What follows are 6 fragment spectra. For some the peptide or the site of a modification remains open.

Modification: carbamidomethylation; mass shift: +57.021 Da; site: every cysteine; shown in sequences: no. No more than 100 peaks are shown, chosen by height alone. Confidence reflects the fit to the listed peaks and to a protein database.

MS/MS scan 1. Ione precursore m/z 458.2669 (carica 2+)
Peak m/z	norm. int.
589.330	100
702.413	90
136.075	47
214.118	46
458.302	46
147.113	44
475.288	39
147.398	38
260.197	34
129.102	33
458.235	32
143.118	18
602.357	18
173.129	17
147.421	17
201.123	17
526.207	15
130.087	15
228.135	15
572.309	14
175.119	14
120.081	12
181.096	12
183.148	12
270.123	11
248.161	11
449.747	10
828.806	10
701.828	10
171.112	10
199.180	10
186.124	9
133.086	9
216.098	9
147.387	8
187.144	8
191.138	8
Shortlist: none found

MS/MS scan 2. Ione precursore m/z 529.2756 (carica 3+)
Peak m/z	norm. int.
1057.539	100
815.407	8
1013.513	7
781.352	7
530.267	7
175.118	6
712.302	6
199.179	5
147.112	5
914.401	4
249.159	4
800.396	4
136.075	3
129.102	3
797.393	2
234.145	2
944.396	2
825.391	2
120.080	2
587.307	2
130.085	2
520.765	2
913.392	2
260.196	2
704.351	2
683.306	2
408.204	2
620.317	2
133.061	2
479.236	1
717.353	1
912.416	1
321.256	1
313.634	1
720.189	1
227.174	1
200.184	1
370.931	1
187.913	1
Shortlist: none found

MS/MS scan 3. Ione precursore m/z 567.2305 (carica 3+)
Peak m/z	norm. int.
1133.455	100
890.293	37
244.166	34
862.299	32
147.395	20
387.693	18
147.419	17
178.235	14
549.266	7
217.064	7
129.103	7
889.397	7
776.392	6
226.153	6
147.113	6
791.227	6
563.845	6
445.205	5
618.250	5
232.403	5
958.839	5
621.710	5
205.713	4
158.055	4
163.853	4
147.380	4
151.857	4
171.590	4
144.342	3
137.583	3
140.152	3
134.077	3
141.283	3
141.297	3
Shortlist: not identified

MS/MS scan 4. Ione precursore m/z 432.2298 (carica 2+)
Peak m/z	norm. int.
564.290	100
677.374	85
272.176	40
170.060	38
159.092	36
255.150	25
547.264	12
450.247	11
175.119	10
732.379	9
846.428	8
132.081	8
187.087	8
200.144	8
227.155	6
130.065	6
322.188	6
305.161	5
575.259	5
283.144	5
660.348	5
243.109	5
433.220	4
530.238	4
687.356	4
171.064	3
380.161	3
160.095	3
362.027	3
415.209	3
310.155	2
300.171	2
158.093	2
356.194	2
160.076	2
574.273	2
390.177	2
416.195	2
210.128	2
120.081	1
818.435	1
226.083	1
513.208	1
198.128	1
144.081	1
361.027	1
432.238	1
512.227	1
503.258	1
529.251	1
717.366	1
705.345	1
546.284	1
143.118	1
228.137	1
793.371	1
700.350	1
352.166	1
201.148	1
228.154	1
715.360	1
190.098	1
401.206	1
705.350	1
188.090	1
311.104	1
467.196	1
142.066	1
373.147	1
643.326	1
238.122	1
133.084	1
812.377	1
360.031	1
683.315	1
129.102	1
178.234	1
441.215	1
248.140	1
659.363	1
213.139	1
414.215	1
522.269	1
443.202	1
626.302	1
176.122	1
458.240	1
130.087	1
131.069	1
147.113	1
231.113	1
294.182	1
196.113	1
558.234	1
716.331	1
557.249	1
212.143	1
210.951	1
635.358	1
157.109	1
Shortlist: unidentified

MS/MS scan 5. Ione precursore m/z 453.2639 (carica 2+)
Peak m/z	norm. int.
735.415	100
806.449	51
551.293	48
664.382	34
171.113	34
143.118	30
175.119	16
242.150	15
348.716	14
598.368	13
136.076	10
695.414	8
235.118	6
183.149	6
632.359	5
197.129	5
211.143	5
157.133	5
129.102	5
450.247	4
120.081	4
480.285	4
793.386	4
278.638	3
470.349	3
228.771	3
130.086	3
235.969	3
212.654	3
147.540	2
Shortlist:
#1 VAALTQFR (95%)
Peaks accounted for: immonium F 120.081; a2 143.118; b2 171.113; y1 175.119; b3 242.150; y3 450.247; y4 551.293; y5 664.382; y6 735.415; y7 806.449

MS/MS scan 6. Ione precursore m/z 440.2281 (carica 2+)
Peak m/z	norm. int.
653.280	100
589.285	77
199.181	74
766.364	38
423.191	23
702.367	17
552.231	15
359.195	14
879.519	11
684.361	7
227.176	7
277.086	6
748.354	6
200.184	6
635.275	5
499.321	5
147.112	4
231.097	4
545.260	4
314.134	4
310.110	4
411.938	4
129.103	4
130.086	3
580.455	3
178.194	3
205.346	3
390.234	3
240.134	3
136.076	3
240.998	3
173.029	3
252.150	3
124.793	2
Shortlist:
#1 LLTEM[Oxidation]EK (90%)
Peaks accounted for: y1-H2O 129.103; y1-NH3 130.086; y1 147.112; a2 199.181; a2 M+1 200.184; b2 227.176; int(TE) 231.097; int(EM[Oxidation]) 277.086; y3-CH4SO 359.195; y3 423.191; y4 552.231; y5-CH4SO 589.285; y5-H2O 635.275; y5 653.280; y6-CH4SO 702.367; y6-H2O 748.354; y6 766.364

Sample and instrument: Organisms in this study: Spodoptera frugiperda and Trichoplusia ni. Digestion enzyme: trypsin. Fragment peaks have been charge-reduced to 1+ wherever their charge could be determined.